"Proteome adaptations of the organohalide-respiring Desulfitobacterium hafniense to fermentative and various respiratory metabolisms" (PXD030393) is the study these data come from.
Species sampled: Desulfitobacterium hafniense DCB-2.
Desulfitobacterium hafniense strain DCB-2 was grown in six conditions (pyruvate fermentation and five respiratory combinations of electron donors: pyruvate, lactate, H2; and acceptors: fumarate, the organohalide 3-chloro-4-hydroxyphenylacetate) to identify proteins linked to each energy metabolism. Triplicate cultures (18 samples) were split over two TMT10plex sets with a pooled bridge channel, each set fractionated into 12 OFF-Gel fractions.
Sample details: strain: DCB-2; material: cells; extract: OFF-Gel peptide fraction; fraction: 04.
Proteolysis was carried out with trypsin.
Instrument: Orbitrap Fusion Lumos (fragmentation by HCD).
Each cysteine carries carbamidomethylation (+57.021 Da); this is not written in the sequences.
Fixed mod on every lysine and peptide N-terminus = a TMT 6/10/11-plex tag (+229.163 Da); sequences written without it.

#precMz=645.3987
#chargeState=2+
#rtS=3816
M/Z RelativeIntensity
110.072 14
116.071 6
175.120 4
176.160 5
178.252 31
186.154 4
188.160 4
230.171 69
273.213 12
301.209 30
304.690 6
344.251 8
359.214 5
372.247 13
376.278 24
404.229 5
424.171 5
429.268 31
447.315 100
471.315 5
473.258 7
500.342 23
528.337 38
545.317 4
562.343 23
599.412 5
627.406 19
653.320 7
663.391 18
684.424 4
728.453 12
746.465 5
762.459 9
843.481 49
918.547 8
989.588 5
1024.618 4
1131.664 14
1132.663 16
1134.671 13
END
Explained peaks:
| m/z | ion |
|---|---|
| 376.278 | y1 |
| 447.315 | y2 |
| 562.343 | y3 |
| 663.391 | y4 |
| 762.459 | y5 |
| 918.547 | y7 |
| 989.588 | y8 |
| 301.209 | b1 |
| 372.247 | b2 |
| 429.268 | b3 |
| 528.337 | b4 |
| 627.406 | b5 |
| 728.453 | b6 |
| 843.481 | b7 |
| 545.317 | y3-17 |
| 273.213 | a1 |
| 344.251 | a2 |
| 500.342 | a4 |
| 599.412 | a5 |
| 230.171 | cleaved tag |
Peptide: AAGVVTN[+0.9840]AK, probability 99%
Formula: C51[13C]8H102N12[15N]2O17
Precursor error: +5.6 ppm
Bonds covered: 8 of 8
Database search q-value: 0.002
Neutral mass: 1288.783 Da
Residues whose order the peaks leave open: none